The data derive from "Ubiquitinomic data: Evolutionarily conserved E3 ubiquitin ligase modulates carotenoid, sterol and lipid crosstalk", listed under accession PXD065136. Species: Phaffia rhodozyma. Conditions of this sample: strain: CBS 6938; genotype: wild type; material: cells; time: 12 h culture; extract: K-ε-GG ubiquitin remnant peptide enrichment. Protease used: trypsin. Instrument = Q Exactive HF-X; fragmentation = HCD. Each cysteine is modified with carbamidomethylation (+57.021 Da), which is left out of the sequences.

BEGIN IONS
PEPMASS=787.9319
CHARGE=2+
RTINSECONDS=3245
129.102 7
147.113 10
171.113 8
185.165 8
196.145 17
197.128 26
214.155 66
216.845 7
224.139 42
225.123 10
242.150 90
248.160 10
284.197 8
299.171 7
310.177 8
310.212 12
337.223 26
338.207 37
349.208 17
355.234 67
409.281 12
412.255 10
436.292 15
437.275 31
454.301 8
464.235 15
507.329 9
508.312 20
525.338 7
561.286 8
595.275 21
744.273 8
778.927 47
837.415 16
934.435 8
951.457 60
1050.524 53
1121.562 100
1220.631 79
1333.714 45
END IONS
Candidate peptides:
* QLIVAVNK[GG]MDTTK - 0.99
Modified residues: a diglycine remnant of ubiquitin on K8
Molecular formula: C67H119N19O22S
Theoretical neutral mass: 1573.8498 Da
Error: -0.3 ppm
Cleavages seen: 11 of 12
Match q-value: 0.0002
Observed mass: 1573.849 Da
Order not fixed by the main ion series: Q1-L2
Peak annotations: 129.102 -> y1-18, 147.113 -> y1, 171.113 -> int. VA, 214.155 -> a2, 224.139 -> b2-18, 225.123 -> b2-17, 242.150 -> b2, 248.160 -> y2, 284.197 -> int. IVA, 337.223 -> b3-18, 338.207 -> b3-17, 349.208 -> y3, 355.234 -> b3, 436.292 -> b4-18, 437.275 -> b4-17, 454.301 -> b4, 464.235 -> y4, 507.329 -> b5-18, 508.312 -> b5-17, 525.338 -> b5, 561.286 -> y9^2, 595.275 -> y5, 778.927 -> prec-18^2, 837.415 -> y6, 934.435 -> y7-17, 951.457 -> y7, 1050.524 -> y8, 1121.562 -> y9, 1220.631 -> y10, 1333.714 -> y11